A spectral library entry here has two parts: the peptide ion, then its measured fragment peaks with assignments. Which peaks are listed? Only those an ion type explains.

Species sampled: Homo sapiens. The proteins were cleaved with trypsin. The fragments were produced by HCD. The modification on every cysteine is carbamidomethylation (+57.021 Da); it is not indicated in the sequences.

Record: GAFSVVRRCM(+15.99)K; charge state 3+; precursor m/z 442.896
101.071 = 47 a2
104.053 = 8 imm(M)
112.087 = 12 imm(R-NH3)
120.081 = 84 imm(F)
129.066 = 22 b2
129.102 = 41 y1-H2O
129.112 = 4 imm(R)
130.086 = 12 y1-NH3
147.113 = 15 y1
191.118 = 7 internal AF-CO
219.112 = 4 internal AF
400.211 = 21 y9+++
423.887 = 4 y10+++
433.224 = 3 y6++
462.232 = 12 b5
482.761 = 13 y7++
494.279 = 41 y8-CH4SO++
517.270 = 4 b9++
517.764 = 11 y8-NH3++
526.278 = 77 y8++
567.813 = 64 y9-CH4SO++
590.790 = 5 b10++
591.301 = 10 y9-NH3++
599.812 = 100 y9++
Confidence in the match: 99%

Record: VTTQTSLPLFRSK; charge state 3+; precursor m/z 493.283
101.071 = 10 imm(Q)
120.081 = 15 imm(F)
129.102 = 13 y1-H2O
130.086 = 7 y1-NH3
147.112 = 6 y1
173.128 = 33 a2
183.113 = 7 b2-H2O
201.123 = 17 b2
212.102 = 6 internal TQ-H2O
230.113 = 25 internal TQ
284.160 = 8 b3-H2O
313.150 = 5 internal TTQ-H2O
331.160 = 6 internal TTQ
374.229 = 42 y6++
390.246 = 5 y3
487.278 = 6 precursor-H2O+++
513.263 = 5 b5-H2O
524.812 = 6 y9++
537.313 = 20 y4
579.835 = 7 y10-H2O++
580.329 = 13 y10-NH3++
588.841 = 7 y10++
600.298 = 4 b6-H2O
630.358 = 5 y11-H2O++
639.363 = 16 y11++
650.399 = 16 y5
689.885 = 11 y12++
730.422 = 5 y6-NH3
747.450 = 100 y6
860.535 = 8 y7
947.566 = 16 y8
1048.613 = 22 y9
Confidence in the match: 99%

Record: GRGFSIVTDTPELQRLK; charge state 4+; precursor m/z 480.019
102.055 = 10 imm(E)
120.081 = 28 imm(F)
129.102 = 26 y1-H2O
130.086 = 14 y1-NH3
147.113 = 26 y1
171.113 = 7 internal TP-CO
173.128 = 19 internal SI-CO
189.087 = 13 internal TD-CO
199.106 = 8 internal TP
201.123 = 23 internal SI
217.081 = 45 internal TD
227.102 = 12 internal PE
260.196 = 7 y2
318.128 = 10 internal TDT
416.299 = 8 y3
442.271 = 91 y7++
477.255 = 15 a5
483.791 = 10 y8-H2O++
487.236 = 19 b5-H2O
492.795 = 64 y8++
505.251 = 70 b5
541.303 = 7 y9-H2O++
544.356 = 18 y4
550.308 = 19 y9++
590.340 = 55 a6
591.827 = 17 y10-H2O++
600.832 = 70 y10++
618.335 = 100 b6
641.354 = 8 y11-H2O++
650.366 = 30 y11++
657.439 = 26 y5
717.407 = 9 b7
786.482 = 13 y6
883.534 = 82 y7
984.582 = 10 y8
Confidence in the match: 99%

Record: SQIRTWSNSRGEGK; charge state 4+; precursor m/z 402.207
101.071 = 3 imm(Q)
102.055 = 6 imm(E)
129.102 = 44 y1-H2O
130.086 = 21 y1-NH3
147.112 = 20 y1
159.091 = 13 imm(W)
186.124 = 6 y2-H2O
187.108 = 5 y2-NH3
199.071 = 6 b2-NH3
204.134 = 27 y2
216.098 = 18 b2
317.170 = 4 y6++
390.197 = 6 y4
417.706 = 19 y8++
426.549 = 12 y11+++
464.243 = 100 y12+++
487.242 = 4 b8++
506.931 = 10 y13+++
510.744 = 6 y9++
561.273 = 4 y10++
630.805 = 6 y11-NH3++
633.330 = 5 y6
834.401 = 7 y8
Confidence in the match: 99%

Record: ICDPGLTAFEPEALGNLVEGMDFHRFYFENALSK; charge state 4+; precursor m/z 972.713
102.055 = 15 imm(E)
120.081 = 100 imm(F)
155.081 = 17 internal PG
199.107 = 26 internal EP-CO
219.113 = 13 internal AF
227.102 = 69 internal EP
234.144 = 22 y2
246.126 = 13 a2
268.165 = 28 internal PGL
270.108 = 19 internal DPG
274.121 = 43 b2
276.064 = 48 internal CD
277.117 = 32 internal FE
285.155 = 19 internal LGN
298.139 = 95 internal PEA
347.228 = 13 y3
369.212 = 16 internal PGLT
389.148 = 61 b3
411.223 = 15 internal PEAL
418.264 = 11 y4
440.250 = 20 internal PGLTA
449.202 = 15 internal TAFE
532.307 = 19 y5
543.222 = 23 b5
582.287 = 14 internal PEALGN
587.319 = 13 internal PGLTAF
656.306 = 61 b6
739.343 = 20 b7-H2O
757.353 = 43 b7
779.892 = 20 y12++
810.379 = 21 b8-H2O
828.389 = 63 b8
928.783 = 44 y24+++
931.436 = 40 y15++
975.458 = 27 b9
995.957 = 64 y16++
1045.494 = 71 y17++
1086.493 = 12 b10-H2O
1102.034 = 20 y18++
1102.534 = 30 y18++ isotope
1104.500 = 50 b10
1159.057 = 26 y19++
1179.057 = 16 y20-NH3++
1187.567 = 93 y20++
1244.117 = 34 y21++
1384.167 = 19 y24-NH3++
1392.671 = 96 y24++
Confidence in the match: 99%

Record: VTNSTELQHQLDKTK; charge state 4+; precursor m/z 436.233
101.071 = 10 imm(Q)
102.055 = 20 imm(E)
110.072 = 50 imm(H)
126.091 = 13 y3+++
129.102 = 100 y1-H2O
130.086 = 38 y1-NH3
147.113 = 56 y1
173.128 = 37 a2
201.123 = 19 b2
248.160 = 14 y2
376.257 = 12 y3
473.275 = 13 y4-H2O
490.270 = 19 y8-H2O++
490.763 = 14 y8-NH3++
555.819 = 21 y9++
604.369 = 12 y5
611.338 = 17 y10-H2O++
611.830 = 10 y10-NH3++
620.340 = 28 y10++
670.865 = 20 y11++
714.381 = 29 y12++
Confidence in the match: 99%